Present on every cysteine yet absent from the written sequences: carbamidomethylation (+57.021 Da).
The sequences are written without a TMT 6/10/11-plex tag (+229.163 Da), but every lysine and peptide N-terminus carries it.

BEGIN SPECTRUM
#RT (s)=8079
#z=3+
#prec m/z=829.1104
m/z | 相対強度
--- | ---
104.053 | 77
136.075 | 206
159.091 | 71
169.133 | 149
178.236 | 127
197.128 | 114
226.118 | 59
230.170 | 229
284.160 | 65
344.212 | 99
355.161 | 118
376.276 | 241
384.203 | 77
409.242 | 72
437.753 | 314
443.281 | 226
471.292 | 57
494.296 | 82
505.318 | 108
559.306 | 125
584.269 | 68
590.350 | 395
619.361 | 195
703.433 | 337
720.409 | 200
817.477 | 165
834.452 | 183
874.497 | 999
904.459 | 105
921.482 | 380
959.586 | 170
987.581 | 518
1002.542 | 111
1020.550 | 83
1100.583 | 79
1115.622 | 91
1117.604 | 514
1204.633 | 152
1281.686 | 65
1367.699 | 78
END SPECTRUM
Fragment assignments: y1+ +K 376.276 | y2+ +E 505.318 | y3+ +N 619.361 | y4+ +T 720.409 | y5+ +N 834.452 | y6+ +S 921.482 | y7+ +V 1020.550 | y8+ +P 1117.604 | y8++ 559.306 | y9+ +S 1204.633 | y10+ +Y 1367.699 | b1+ +N 344.212 | b2+ +V 443.281 | b3+ +F 590.350 | b4+ +I 703.433 | b5+ +N 817.477 | b6+ +G 874.497 | b7+ +I 987.581 | b9+ +MY 1281.686 | y6-NH3+ 904.459 | y7-H2O+ 1002.542 | y8-NH3+ 1100.583 | a7+ 959.586 | internal PV-CO 169.133 | internal PV 197.128 | internal SPV 284.160 | immonium M 104.053 | immonium Y 136.075 | cleaved tag 230.170
Candidate: NVFINGIMYSPVSNTNEK 99%
Mods: only the fixed ones
Elemental formula: C105[13C]8H179N25[15N]2O33S
Theoretical neutral mass: 2484.3088 Da
Precursor mass error: +0.2 ppm
Bond coverage: 17 of 17
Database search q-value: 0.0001
From protein: Alpha-2-macroglobulin (A2M, A0ABI7YCN6)
Residues: 638-655

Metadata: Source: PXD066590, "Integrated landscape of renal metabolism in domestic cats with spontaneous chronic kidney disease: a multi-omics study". Biological source: Felis catus. Conditions of this sample: material: kidney medulla. Digestion: trypsin. Instrument used: Orbitrap Fusion Lumos.